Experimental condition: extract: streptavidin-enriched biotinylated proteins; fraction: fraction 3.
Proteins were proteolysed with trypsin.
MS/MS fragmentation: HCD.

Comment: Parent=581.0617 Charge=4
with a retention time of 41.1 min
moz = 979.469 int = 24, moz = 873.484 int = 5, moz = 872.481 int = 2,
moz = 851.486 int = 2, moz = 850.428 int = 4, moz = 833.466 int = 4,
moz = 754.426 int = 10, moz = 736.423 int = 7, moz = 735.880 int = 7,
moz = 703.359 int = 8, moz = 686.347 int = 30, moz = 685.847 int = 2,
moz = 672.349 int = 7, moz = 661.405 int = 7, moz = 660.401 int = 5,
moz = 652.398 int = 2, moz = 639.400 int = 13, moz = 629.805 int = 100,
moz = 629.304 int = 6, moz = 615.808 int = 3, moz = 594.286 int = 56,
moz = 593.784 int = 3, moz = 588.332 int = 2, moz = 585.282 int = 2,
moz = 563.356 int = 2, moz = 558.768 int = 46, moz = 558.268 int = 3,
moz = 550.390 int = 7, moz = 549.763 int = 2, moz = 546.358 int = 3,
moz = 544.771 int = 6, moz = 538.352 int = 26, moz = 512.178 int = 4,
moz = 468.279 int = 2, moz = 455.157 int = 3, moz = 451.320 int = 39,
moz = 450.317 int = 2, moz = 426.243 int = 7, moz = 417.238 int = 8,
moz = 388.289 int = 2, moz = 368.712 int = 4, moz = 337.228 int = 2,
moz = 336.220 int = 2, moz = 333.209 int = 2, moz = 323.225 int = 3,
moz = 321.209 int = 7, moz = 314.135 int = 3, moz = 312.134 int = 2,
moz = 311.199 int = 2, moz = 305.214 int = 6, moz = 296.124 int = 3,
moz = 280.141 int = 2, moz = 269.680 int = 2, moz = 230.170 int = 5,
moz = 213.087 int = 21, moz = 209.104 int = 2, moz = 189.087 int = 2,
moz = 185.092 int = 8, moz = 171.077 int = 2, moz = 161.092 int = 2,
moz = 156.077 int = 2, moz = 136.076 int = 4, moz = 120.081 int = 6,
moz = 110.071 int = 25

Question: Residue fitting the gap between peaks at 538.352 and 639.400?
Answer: Difference 101.048, in line with threonine (T) (residue mass 101.048).

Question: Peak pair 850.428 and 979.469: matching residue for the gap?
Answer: The spacing of 129.041 matches glutamate (E), whose residue mass is 129.043.

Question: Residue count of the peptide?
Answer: A total of 16 residues.

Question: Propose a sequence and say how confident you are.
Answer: [TMTpro]-PGEDFEHAALVPDTSK[TMTpro] (prob. 0.99)

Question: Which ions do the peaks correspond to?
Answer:
- immonium H, 110.071
- immonium F, 120.081
- internal TS-28, 161.092
- internal TS-18, 171.077
- internal PD-28, 185.092
- internal TS, 189.087
- internal HA, 209.104
- internal PD, 213.087
- y2^2+, 269.680
- internal HAA, 280.141
- internal PDT-18, 296.124
- tag ion, 305.214
- y3-18^2+, 311.199
- internal PDT, 314.135
- y4-18^2+, 368.712
- y5-18^2+, 417.238
- y5^2+, 426.243
- y1, 451.320
- y2, 538.352
- b7-18^2+, 549.763
- b7^2+, 558.768
- b8-18^2+, 585.282
- b3, 588.332
- b8^2+, 594.286
- b9^2+, 629.805
- y3, 639.400
- b10^2+, 686.347
- b4, 703.359
- b11^2+, 735.880
- y4-18, 736.423
- y4, 754.426
- y5-18, 833.466
- b5, 850.428
- y5, 851.486
- b6, 979.469

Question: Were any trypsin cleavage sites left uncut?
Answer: None were missed.

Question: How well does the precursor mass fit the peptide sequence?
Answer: Theoretical m/z 581.0622; mass error -0.8 ppm.

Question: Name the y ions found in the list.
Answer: y1, y2, y3, y4 and y5.

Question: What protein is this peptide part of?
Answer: Microtubule-associated protein 2 (Map2, P20357), residues 188 to 203.